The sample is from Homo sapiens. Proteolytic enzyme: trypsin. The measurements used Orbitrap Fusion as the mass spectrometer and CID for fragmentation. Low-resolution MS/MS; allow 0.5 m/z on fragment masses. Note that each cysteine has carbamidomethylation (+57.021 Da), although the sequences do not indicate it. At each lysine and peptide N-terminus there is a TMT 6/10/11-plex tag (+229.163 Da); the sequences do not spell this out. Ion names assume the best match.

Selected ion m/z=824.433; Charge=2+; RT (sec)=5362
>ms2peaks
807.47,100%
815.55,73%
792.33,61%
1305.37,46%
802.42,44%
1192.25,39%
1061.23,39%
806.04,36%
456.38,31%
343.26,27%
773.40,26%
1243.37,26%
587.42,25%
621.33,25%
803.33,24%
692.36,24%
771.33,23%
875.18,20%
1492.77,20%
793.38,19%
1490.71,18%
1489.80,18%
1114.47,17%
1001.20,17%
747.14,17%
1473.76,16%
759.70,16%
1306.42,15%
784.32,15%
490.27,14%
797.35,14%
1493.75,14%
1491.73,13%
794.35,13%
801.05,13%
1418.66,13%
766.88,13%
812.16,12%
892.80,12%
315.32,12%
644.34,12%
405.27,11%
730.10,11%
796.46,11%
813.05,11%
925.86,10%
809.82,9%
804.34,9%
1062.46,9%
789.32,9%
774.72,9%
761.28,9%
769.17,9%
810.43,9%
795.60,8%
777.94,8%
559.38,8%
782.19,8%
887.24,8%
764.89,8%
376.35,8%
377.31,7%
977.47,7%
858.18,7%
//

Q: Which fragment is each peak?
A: 761.28: y6, 875.18: y7 +N, 1061.23: y9 +GE, 1192.25: y10 +M, 1305.37: y11 +L, 343.26: b1 +L, 456.38: b2 +L, 773.40: b5 +MGE, 887.24: b6 +N, 1001.20: b7 +N, 1114.47: b8 +L, 1243.37: b9 +E, 858.18: y7-17, 559.38: a3, 644.34: b4 or y11-18^2+, 815.55: p-18^2+, 1306.42: y11 13C

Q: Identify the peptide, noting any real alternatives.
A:
* LLMGENNLETER | firm, 99%